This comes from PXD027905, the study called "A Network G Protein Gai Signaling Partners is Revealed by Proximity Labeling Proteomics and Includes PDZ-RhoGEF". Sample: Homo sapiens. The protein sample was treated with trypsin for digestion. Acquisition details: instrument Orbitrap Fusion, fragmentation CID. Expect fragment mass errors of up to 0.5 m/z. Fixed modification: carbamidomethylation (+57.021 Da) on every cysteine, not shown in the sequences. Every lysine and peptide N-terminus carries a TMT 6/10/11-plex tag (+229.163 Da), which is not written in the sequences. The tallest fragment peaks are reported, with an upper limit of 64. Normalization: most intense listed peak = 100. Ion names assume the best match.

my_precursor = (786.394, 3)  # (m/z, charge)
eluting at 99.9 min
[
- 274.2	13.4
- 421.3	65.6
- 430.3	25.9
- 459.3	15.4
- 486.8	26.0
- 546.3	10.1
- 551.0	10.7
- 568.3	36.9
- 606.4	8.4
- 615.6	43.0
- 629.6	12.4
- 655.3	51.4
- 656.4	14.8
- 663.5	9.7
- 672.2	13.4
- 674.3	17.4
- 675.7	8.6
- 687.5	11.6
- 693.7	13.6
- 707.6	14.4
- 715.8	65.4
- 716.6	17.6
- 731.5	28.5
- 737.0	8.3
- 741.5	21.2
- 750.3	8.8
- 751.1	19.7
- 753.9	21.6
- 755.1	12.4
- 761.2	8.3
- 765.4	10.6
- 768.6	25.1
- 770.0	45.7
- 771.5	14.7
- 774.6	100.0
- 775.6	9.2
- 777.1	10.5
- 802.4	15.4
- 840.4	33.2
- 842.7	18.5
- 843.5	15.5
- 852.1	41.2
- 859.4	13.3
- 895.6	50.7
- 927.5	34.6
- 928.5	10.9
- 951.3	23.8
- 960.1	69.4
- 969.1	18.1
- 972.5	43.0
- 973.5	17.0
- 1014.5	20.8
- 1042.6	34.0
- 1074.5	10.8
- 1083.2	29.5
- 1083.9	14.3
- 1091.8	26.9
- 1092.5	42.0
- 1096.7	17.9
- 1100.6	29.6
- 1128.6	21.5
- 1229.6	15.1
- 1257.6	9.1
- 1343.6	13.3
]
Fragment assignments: {"274.2": "y_2 +VR", "421.3": "y_3 +F", "568.3": "y_4 +F", "655.3": "y_5 +S", "840.4": "y_7 +GQ", "927.5": "y_8 +S", "1014.5": "y_9 +S", "1128.6": "y_10 +N", "1257.6": "y_11 +E", "629.6": "y_11++", "693.7": "y_12++ +Q", "842.7": "y_15++ +QGL", "459.3": "b_2 +TQ", "546.3": "b_3 +S", "674.3": "b_4 +Q", "802.4": "b_5 +Q", "859.4": "b_6 +G", "972.5": "b_7 +L", "1100.6": "b_8 +Q", "1229.6": "b_9 +E", "615.6": "b_9++", "1343.6": "b_10 +N", "672.2": "b_10++", "715.8": "b_11++ +S", "852.1": "b_14++ +SGQ", "895.6": "b_15++ +S", "969.1": "b_16++ +F", "1042.6": "b_17++ +F", "1092.5": "b_18++ +V", "765.4": "y_6-H2O", "606.4": "b_9-H2O++", "663.5": "b_10-H2O++", "960.1": "b_16-H2O++", "1083.2": "b_18-H2O++", "750.3": "y_13++ or b_12-H2O++", "928.5": "y_8 isotope", "973.5": "b_7 isotope"}
Peptide candidates:
* TQSQQGLQENSSGQSFFVR | 99%
Calculated monoisotopic mass: 2356.1610 Da; Share of listed intensity explained: 63%; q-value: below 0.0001; Organism: Homo sapiens; Observed mass: 2356.160 Da; Order not fixed by the main ion series: T1-Q2, G13-Q14